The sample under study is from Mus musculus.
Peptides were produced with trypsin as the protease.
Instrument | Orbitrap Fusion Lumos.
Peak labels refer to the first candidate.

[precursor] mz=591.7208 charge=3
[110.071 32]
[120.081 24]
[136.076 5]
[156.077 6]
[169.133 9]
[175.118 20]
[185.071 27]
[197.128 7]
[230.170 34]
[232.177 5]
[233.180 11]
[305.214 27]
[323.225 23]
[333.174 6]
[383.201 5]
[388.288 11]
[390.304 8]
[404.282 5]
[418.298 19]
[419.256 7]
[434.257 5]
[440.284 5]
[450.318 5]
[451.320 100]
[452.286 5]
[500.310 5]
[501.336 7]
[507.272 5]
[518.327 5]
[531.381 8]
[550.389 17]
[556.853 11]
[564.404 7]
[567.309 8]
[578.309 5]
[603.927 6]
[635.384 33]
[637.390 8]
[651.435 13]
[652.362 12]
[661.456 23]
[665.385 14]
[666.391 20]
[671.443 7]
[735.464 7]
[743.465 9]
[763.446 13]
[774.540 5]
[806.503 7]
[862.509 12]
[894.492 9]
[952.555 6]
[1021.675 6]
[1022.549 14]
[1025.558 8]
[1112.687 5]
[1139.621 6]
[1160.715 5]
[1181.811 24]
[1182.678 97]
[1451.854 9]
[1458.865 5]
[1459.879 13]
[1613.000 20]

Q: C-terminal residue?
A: It is lysine (K).

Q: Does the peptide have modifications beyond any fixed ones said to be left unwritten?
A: Yes, it is modified: a TMTpro tag on the N-terminus, a TMTpro tag on K3 and a TMTpro tag on K7.

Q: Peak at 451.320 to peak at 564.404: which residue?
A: Here the gap is 113.084, a match for leucine or isoleucine (L/I) with its residue mass of 113.084.

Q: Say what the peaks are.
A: y1+ +K(tmtpro) (451.320); y2+ +I (564.404); y3+ +P (661.456); y4+ +L (774.540); y5++ +K(tmtpro) (603.927); b1+ +(tmtpro)-F (452.286); b2+ +D (567.309); b3++ +K(tmtpro) (500.310); b4+ +L (1112.687); b4++ (556.853); immonium F (120.081); whole tag (305.214)

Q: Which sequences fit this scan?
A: (tmtpro)-FDK(tmtpro)LPIK(tmtpro) 0.99

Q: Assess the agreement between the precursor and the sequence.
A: Error in ppm: +1.3 (calculated m/z 591.7200).

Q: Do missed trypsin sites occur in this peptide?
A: Yes; the enzyme missed 1, after K3.